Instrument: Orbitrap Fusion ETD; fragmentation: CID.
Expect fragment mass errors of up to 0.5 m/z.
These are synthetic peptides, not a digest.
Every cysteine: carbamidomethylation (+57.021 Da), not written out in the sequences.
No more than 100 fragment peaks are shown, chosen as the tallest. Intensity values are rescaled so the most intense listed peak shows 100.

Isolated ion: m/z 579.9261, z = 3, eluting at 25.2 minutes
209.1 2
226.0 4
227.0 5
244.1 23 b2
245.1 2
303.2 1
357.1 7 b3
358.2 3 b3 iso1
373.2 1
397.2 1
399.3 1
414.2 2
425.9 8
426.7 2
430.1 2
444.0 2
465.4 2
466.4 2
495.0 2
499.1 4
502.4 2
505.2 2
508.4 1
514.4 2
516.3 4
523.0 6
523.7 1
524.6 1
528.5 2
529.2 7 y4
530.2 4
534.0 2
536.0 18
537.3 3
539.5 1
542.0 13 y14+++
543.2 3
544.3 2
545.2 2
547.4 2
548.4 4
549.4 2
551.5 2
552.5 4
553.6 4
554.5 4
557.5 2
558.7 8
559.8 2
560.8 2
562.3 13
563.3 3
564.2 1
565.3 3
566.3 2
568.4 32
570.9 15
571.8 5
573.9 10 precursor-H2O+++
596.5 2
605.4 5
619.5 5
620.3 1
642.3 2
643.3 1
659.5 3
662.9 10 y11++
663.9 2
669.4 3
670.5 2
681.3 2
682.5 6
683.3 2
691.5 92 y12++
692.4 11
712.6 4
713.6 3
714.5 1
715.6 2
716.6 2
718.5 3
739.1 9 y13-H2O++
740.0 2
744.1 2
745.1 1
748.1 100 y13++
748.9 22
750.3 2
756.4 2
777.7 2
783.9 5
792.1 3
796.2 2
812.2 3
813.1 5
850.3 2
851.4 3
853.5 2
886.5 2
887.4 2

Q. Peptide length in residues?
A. Residue count: 15.

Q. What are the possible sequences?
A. DQLGSSFHSHLPEM[Oxidation]H
P(correct): 99%
Competing matches: -

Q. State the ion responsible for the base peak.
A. The ion at m/z 748.1 is y13++, corresponding to the last 13 residues (LGSSFHSHLPEMH), charge 2+.

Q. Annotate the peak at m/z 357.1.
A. m/z 357.1 corresponds to b3, i.e. the first 3 residues (DQL), charge 1+.